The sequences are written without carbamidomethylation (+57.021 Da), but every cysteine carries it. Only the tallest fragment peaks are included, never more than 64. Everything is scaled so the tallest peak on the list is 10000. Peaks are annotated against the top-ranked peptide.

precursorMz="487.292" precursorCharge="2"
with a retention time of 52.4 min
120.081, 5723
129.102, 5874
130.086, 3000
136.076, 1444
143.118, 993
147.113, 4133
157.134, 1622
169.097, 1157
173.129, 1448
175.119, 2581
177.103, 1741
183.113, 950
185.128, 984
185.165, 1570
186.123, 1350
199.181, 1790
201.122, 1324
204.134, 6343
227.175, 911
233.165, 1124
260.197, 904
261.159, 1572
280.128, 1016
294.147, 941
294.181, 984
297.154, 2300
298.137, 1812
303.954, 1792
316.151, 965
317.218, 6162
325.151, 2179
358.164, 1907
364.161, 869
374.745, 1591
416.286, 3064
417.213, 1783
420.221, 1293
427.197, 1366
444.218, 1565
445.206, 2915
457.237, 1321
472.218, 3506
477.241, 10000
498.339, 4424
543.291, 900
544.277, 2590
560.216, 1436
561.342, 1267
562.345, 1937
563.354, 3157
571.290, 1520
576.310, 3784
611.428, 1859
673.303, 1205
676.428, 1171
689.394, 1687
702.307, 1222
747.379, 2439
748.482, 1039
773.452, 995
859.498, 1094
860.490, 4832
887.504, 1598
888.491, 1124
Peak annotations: 120.081: immonium F, 129.102: y1-H2O, 130.086: y1-NH3, 147.113: y1, 173.129: a2, 183.113: b2-H2O, 186.123: y2-H2O, 201.122: b2, 204.134: y2, 280.128: b3-H2O, 298.137: b3, 317.218: y3, 416.286: y4, 445.206: internal SN[Ammonia-loss]IF, 563.354: y5, 676.428: y6, 773.452: y7, 860.490: y8
Rank 1: LSN[Ammonia-loss]IFVIGK (probable)
Theoretical neutral mass: 972.5644 Da; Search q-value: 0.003; From protein: Small ribosomal subunit protein eS4, X isoform (RPS4X, P62701); Measured neutral mass: 972.569 Da

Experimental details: The material is from Homo sapiens. Experimental condition: strain: RD cell line; EV-A71 strain H; material: cells; medium: DMEM with 2% FBS; treatment: EV-A71 infection + Pien Tze Huang; dose: 20 µg/mL Pien Tze Huang; MOI 0.01; time: 24 h. The proteins had been digested by trypsin. Peptides were fragmented with HCD and the spectra were recorded on Q Exactive HF.